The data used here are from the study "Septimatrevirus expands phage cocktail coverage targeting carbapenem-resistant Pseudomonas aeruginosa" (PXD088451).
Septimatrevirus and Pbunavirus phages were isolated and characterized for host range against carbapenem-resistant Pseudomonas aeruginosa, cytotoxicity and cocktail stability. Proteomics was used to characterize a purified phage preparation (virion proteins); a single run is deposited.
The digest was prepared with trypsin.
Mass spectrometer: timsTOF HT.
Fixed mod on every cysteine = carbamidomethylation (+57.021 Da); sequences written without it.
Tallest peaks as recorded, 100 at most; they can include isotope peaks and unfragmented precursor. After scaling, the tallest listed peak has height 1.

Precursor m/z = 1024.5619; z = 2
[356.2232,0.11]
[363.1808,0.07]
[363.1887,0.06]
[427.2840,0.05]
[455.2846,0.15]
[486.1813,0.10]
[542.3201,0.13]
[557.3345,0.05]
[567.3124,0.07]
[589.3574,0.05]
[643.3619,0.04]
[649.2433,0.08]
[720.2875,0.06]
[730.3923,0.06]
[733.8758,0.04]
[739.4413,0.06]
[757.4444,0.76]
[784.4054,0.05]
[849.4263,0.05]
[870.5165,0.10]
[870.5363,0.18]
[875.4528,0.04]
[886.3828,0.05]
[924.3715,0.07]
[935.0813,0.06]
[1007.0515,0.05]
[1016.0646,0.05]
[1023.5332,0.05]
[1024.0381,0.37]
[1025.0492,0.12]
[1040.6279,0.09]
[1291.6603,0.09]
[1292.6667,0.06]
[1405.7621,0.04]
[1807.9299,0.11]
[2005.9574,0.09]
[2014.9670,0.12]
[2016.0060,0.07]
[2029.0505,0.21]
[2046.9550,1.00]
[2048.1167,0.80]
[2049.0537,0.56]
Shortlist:
1. LELVSTSYDGIIPALLTDK [99%]
Molecular formula: C93H154N20O31 | Calculated mass: 2047.1089 Da | Precursor mass error: +0.2 ppm | Bonds covered: 10 of 18 | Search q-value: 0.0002 | Precursor neutral mass: 2047.109 Da
Peak labels: 2048.1167 prec, 757.4444 y7, 870.5363 y8, 455.2846 b4, 542.3201 b5, 356.2232 b3, 1040.6279 y10, 1291.6603 b12, 739.4413 y7-18, 363.1887 y3, 1292.6667 b12 isotope, 730.3923 b7, 1016.0646 prec-17^2, 589.3574 y5, 643.3619 b6, 875.4528 b8-18, 1405.7621 y13